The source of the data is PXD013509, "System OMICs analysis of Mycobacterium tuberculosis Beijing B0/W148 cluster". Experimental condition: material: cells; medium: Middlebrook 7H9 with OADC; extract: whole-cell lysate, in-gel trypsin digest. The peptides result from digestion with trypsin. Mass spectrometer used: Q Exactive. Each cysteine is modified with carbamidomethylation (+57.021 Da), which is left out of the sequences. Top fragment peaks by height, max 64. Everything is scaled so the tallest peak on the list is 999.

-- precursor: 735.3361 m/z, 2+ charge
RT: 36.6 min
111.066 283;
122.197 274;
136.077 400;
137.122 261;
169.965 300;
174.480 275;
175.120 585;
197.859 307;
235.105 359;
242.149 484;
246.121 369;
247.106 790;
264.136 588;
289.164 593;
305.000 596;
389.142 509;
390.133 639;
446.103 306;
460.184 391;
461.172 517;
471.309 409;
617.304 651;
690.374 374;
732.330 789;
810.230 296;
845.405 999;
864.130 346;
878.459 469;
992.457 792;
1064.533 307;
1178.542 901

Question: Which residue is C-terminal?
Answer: That is arginine (R).

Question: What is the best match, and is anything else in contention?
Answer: QYDAFIDAQENR
Reliability: secure

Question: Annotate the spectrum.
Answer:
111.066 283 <?>;
122.197 274 <?>;
136.077 400 <imm. Y>;
137.122 261 <?>;
169.965 300 <?>;
174.480 275 <?>;
175.120 585 <y1>;
197.859 307 <?>;
235.105 359 <?>;
242.149 484 <?>;
246.121 369 <?>;
247.106 790 <?>;
264.136 588 <a2>;
289.164 593 <y2>;
305.000 596 <?>;
389.142 509 <b3-H2O>;
390.133 639 <b3-NH3>;
446.103 306 <?>;
460.184 391 <b4-H2O>;
461.172 517 <b4-NH3>;
471.309 409 <?>;
617.304 651 <y5>;
690.374 374 <?>;
732.330 789 <y6>;
810.230 296 <?>;
845.405 999 <y7>;
864.130 346 <?>;
878.459 469 <?>;
992.457 792 <?>;
1064.533 307 <?>;
1178.542 901 <y10>